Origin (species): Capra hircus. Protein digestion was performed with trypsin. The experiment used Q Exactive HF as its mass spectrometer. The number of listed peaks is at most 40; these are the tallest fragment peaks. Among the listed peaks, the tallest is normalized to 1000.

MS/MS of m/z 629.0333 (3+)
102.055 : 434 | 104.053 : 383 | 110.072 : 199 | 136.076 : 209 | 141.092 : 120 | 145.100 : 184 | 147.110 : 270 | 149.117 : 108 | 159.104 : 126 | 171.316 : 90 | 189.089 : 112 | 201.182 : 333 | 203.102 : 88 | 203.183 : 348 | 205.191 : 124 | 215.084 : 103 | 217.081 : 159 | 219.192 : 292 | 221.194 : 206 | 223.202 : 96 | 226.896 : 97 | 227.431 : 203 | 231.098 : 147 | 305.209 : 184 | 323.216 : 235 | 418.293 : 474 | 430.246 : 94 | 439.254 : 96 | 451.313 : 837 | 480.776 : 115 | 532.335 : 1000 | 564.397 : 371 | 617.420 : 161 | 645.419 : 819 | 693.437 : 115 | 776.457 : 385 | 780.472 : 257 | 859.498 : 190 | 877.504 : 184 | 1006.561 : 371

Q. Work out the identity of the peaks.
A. 102.055 imm E; 104.053 imm M; 203.102 internal TE-CO; 217.081 internal SE; 231.098 internal TE; 305.209 whole tag; 418.293 b1; 451.313 y1; 532.335 b2; 564.397 y2; 617.420 a3; 645.419 b3; 693.437 y3; 776.457 b4; 780.472 y4; 859.498 b5-H2O; 877.504 b5

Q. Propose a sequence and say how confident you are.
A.
  [+304.2054]-LNLMTEVSELK[+304.2054]: very strong